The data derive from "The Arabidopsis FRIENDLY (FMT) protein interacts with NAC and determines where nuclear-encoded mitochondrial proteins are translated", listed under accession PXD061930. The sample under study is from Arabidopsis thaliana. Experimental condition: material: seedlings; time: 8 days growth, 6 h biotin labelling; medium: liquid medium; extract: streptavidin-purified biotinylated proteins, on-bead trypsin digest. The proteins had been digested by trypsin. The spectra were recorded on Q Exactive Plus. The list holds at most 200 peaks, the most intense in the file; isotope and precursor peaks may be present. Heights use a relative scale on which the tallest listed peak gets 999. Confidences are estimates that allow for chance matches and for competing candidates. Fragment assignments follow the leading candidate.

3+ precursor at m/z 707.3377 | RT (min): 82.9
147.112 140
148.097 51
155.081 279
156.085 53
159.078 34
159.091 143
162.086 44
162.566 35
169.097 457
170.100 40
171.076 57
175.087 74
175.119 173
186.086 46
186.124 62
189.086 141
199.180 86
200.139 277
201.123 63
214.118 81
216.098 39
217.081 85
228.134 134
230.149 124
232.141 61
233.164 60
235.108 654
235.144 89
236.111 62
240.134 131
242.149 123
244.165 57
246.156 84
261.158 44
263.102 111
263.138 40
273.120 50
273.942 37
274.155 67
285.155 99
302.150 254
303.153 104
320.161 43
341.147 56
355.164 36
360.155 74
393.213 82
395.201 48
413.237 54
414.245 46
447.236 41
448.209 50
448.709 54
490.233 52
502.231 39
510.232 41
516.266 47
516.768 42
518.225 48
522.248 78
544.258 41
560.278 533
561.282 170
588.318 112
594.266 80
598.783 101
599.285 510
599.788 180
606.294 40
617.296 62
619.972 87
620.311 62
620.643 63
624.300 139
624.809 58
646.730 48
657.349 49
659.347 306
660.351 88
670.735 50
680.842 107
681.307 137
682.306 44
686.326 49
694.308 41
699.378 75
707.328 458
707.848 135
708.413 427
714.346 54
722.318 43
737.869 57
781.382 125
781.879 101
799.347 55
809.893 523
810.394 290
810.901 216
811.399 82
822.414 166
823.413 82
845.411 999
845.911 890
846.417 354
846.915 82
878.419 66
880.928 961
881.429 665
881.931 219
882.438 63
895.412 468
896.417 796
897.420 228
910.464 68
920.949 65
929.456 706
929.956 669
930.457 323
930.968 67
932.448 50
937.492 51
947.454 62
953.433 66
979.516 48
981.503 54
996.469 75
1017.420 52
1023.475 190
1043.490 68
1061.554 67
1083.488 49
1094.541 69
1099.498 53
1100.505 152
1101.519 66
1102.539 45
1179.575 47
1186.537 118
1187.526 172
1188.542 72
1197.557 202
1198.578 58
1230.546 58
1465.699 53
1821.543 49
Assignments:
* 175.12 = y1
* 216.10 = internal AGS
* 235.11 = a2
* 236.11 = a2 13C
* 240.13 = internal PAA
* 263.10 = b2
* 360.16 = b3
* 502.23 = b5
* 516.27 = y8(2+)
* 516.77 = y8(2+) 13C
* 588.32 = y4
* 619.97 = y17(3+)
* 620.31 = y17(3+) 13C
* 620.64 = y17(3+) 13C2
* 624.30 = y10(2+)
* 680.84 = y11(2+)
* 686.33 = y5-17
* 737.87 = y12(2+)
* 781.38 = y13(2+)
* 781.88 = y13(2+) 13C
* 809.89 = y14(2+)
* 810.39 = y14(2+) 13C
* 810.90 = y14(2+) 13C2
* 811.40 = y14(2+) 13C3
* 845.41 = y15(2+)
* 845.91 = y15(2+) 13C
* 846.42 = y15(2+) 13C2
* 846.92 = y15(2+) 13C3
* 880.93 = y16(2+)
* 881.43 = y16(2+) 13C
* 881.93 = y16(2+) 13C2
* 882.44 = y16(2+) 13C3
* 920.95 = y17-17(2+)
* 929.46 = y17(2+)
* 929.96 = y17(2+) 13C
* 930.46 = y17(2+) 13C2
Top candidate: DFPAAGSNISESQLDEQRR (very strong, 99%)
Chemical formula: C87H138N28O34
Monoisotopic mass: 2118.9930 Da
Mass error: -0.8 ppm
Bond coverage: 11 of 18
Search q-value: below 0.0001
Source protein: Polyadenylate-binding protein-interacting protein 4 (CID4, Q94AM9)
Residues the ladder does not order: D1-F2, S10-E11, S12-D15, E16-R18